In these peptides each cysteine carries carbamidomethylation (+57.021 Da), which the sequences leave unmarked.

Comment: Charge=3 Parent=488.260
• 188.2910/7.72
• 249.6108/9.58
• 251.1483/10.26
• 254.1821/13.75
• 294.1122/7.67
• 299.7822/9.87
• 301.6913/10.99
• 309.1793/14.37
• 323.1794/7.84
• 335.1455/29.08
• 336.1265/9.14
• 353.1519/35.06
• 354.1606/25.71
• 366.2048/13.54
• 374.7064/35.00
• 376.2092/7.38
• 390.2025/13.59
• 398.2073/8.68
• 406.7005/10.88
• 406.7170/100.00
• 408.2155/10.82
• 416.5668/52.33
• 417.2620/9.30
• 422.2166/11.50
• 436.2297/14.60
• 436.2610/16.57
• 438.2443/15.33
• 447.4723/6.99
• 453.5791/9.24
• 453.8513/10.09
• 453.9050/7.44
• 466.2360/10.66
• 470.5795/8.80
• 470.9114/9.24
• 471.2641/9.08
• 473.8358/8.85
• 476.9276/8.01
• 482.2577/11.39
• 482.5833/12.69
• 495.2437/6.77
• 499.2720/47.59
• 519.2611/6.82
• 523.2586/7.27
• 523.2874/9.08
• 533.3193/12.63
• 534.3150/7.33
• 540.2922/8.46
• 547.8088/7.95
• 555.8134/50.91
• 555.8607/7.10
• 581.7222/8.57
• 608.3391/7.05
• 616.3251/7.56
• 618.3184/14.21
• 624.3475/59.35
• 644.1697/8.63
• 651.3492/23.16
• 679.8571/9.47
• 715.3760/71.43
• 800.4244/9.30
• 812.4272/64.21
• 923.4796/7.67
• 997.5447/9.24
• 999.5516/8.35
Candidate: SQHLGKPPEVTNR (99%)
PTMs: none
Formula: C62H103N21O20
Calculated mass: 1461.7688 Da
Share of listed intensity explained: 68%
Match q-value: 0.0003
Protein: Coatomer subunit epsilon (COPE, O14579)
Observed mass: 1461.758 Da
Order taken from the database: S1-Q2, E9-V10, T11-R13
Fragment annotation:
• 188.2910/7.72 ?
• 249.6108/9.58 ?
• 251.1483/10.26 internal HL
• 254.1821/13.75 ?
• 294.1122/7.67 ?
• 299.7822/9.87 ?
• 301.6913/10.99 ?
• 309.1793/14.37 ?
• 323.1794/7.84 ?
• 335.1455/29.08 b(3)-H2O
• 336.1265/9.14 b(3)-NH3
• 353.1519/35.06 b(3)
• 354.1606/25.71 ?
• 366.2048/13.54 ?
• 374.7064/35.00 b(7)++
• 376.2092/7.38 ?
• 390.2025/13.59 y(3)
• 398.2073/8.68 y(7)-NH3++
• 406.7005/10.88 ?
• 406.7170/100.00 y(7)++
• 408.2155/10.82 ?
• 416.5668/52.33 y(11)+++
• 417.2620/9.30 ?
• 422.2166/11.50 ?
• 436.2297/14.60 internal QHLG
• 436.2610/16.57 internal HLGK
• 438.2443/15.33 a(4)
• 447.4723/6.99 ?
• 453.5791/9.24 ?
• 453.8513/10.09 ?
• 453.9050/7.44 ?
• 466.2360/10.66 b(4)
• 470.5795/8.80 ?
• 470.9114/9.24 ?
• 471.2641/9.08 y(4)-H2O
• 473.8358/8.85 ?
• 476.9276/8.01 ?
• 482.2577/11.39 precursor-H2O+++
• 482.5833/12.69 precursor-NH3+++
• 495.2437/6.77 ?
• 499.2720/47.59 y(9)++
• 519.2611/6.82 ?
• 523.2586/7.27 b(5)
• 523.2874/9.08 ?
• 533.3193/12.63 ?
• 534.3150/7.33 ?
• 540.2922/8.46 ?
• 547.8088/7.95 ?
• 555.8134/50.91 y(10)++
• 555.8607/7.10 ?
• 581.7222/8.57 ?
• 608.3391/7.05 ?
• 616.3251/7.56 ?
• 618.3184/14.21 y(5)
• 624.3475/59.35 y(11)++
• 644.1697/8.63 ?
• 651.3492/23.16 b(6)
• 679.8571/9.47 y(12)-NH3++
• 715.3760/71.43 y(6)
• 800.4244/9.30 ?
• 812.4272/64.21 y(7)
• 923.4796/7.67 y(8)-NH3
• 997.5447/9.24 y(9)
• 999.5516/8.35 ?

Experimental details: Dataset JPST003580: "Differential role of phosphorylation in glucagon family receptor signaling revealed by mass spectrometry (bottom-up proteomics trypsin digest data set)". The analysed material came from Homo sapiens. Recorded for this sample: strain: FreeStyle 293-F; material: cells; treatment: vehicle (DMSO); time: 10 min. For digestion, trypsin was used.